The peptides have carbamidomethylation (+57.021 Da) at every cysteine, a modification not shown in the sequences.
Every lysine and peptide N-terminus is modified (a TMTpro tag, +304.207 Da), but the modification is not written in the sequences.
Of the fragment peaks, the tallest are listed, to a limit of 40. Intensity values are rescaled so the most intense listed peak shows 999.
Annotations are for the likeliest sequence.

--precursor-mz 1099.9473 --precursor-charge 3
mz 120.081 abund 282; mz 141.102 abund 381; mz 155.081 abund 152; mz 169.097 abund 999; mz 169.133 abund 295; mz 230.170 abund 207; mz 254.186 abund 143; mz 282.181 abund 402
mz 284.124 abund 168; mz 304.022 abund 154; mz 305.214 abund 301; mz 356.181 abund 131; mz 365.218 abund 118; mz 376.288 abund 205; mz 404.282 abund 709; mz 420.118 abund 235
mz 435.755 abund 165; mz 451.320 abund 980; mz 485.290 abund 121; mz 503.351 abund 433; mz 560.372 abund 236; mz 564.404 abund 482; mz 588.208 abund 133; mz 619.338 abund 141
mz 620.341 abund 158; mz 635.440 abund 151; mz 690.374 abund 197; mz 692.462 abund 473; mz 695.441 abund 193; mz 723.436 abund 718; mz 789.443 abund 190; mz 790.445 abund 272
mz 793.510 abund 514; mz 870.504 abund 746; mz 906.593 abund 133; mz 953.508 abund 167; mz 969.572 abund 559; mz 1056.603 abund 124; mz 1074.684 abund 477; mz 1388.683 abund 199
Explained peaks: 120.081: imm. F, 141.102: internal-PA-CO, 155.081: internal-GP, 169.097: internal-PA, 282.181: internal-PAI, 284.124: internal-DPA, 305.214: intact tag, 365.218: internal-PVPA, 376.288: a1, 404.282: b1, 420.118: internal-SGCD, 451.320: y1, 503.351: b2, 560.372: b3, 564.404: y2, 635.440: y3, 692.462: y4, 695.441: a4, 723.436: b4, 793.510: y5, 870.504: b5, 906.593: y6, 969.572: b6, 1056.603: b7, 1074.684: y8, 1388.683: b10
Assignment: VVGYFVSGCDPAIMGIGPVPAITGALK [99%]
PTMs: only the fixed ones; Elemental formula: C139[13C]14H247N31[15N]4O40S2; Theoretical neutral mass: 3296.8162 Da; Precursor mass error: +1.2 ppm; Intensity explained: 81%; Backbone bonds with an ion: 15 of 26; Protein match: 3-ketoacyl-CoA thiolase, mitochondrial (Acaa2, P13437); Species: Rattus norvegicus; Order not fixed by the main ion series: G8-D10, P11-V19, P20-A21

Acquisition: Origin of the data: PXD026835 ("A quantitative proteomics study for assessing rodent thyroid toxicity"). Species: Rattus norvegicus. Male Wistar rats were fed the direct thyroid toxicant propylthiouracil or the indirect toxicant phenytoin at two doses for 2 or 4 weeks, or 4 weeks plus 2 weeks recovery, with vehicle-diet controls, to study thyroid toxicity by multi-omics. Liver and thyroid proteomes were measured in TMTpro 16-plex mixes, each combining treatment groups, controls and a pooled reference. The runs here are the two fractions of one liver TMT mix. Conditions of this sample: strain: Wistar (RjHan:WI), male; material: liver; fraction: 1. The sample was digested using trypsin. Run on Q Exactive HF, fragmented with HCD.